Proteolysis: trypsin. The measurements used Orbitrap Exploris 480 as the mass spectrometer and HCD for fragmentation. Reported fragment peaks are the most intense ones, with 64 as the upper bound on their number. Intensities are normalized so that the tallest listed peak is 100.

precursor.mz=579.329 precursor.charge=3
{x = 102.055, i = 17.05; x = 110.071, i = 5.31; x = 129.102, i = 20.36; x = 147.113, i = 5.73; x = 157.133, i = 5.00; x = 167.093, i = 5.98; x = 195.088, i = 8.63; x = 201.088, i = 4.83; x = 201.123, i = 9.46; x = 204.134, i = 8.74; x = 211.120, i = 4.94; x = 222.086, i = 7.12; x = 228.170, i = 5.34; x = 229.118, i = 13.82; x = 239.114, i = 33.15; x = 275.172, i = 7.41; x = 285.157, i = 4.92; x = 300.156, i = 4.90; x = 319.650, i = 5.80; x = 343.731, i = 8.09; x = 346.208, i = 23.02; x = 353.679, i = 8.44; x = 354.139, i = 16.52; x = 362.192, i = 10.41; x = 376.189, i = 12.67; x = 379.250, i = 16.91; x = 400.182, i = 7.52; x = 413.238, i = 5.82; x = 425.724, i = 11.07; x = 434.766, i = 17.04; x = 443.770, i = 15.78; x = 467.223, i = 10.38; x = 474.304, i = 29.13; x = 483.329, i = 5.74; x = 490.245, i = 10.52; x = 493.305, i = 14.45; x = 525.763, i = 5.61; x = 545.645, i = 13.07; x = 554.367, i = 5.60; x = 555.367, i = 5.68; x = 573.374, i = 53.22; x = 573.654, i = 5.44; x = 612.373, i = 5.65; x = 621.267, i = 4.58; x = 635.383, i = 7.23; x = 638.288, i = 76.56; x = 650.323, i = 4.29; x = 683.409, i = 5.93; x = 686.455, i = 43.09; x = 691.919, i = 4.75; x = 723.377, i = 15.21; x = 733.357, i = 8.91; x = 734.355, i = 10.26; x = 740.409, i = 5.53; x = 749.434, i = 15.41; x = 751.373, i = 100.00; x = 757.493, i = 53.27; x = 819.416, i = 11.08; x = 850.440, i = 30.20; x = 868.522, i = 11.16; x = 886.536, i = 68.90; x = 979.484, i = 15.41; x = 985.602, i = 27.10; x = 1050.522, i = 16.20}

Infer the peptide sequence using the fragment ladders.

A neutral mass of 1734.965 Da follows from the precursor at m/z 579.329 with charge 3+.

y-ion ladder, read starting at the C-terminus, from H2O plus a proton (19.018):
y1 147.113: +128.095 = K
y2 204.134: +57.021 = G
y3 275.172: +71.038 = A
y4 346.208: +71.036 = A
y5 474.304: +128.096 = K
y6 573.374: +99.070 = V
y7 686.455: +113.081 = L/I
y8 757.493: +71.038 = A
y9 886.536: +129.043 = E
y10 985.602: +99.066 = V
From: last y ion; to: whole peptide (MH+); difference: 750.37 = an unresolved gap

Start at 1.007 (a proton) and follow the b series from the N-terminus:
b2 239.114: +238.107 = maybe H + T; order not shown
b3 354.139: +115.025 = D
b4 467.223: +113.084 = L/I
b6 638.288: +171.065 = maybe G + N; order not shown
b7 751.373: +113.085 = L/I
b8 850.440: +99.067 = V
b9 979.484: +129.044 = E
b10 1050.522: +71.038 = A

Partial sequence: <gap 238.107>DL<gap 171.065>LVEALVKAAGK. L = Leu or Ile.

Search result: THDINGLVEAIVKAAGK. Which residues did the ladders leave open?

- TH: calculated 238.107, observed 238.107
- NG: calculated 171.064, observed 171.065
Total: 1734.963 Da calculated, 1734.965 Da from the precursor.

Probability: 99%
Peak assignments: 147.113 -> y1, 204.134 -> y2, 275.172 -> y3, 346.208 -> y4, 474.304 -> y5, 573.374 -> y6, 686.455 -> y7, 343.731 -> y7^2, 757.493 -> y8, 379.250 -> y8^2, 886.536 -> y9, 443.770 -> y9^2, 985.602 -> y10, 493.305 -> y10^2, 635.383 -> y13^2, 691.919 -> y14^2, 749.434 -> y15^2, 545.645 -> y16^3, 239.114 -> b2, 354.139 -> b3, 467.223 -> b4, 638.288 -> b6, 319.650 -> b6^2, 751.373 -> b7, 376.189 -> b7^2, 850.440 -> b8, 425.724 -> b8^2, 979.484 -> b9, 490.245 -> b9^2, 1050.522 -> b10, 525.763 -> b10^2, 129.102 -> y1-H2O, 868.522 -> y9-H2O, 434.766 -> y9-H2O^2, 683.409 -> y14-NH3^2, 621.267 -> b6-NH3, 733.357 -> b7-H2O, 211.120 -> a2, 723.377 -> a7, 573.654 -> parent-NH3^3, 201.088 -> int(EA), 201.123 -> int(DI-CO), 228.170 -> int(VK), 229.118 -> int(DI), 285.157 -> int(ING), 300.156 -> int(VEA), 400.182 -> int(DING), 413.238 -> int(LVEA), 102.055 -> imm. E, 110.071 -> imm. H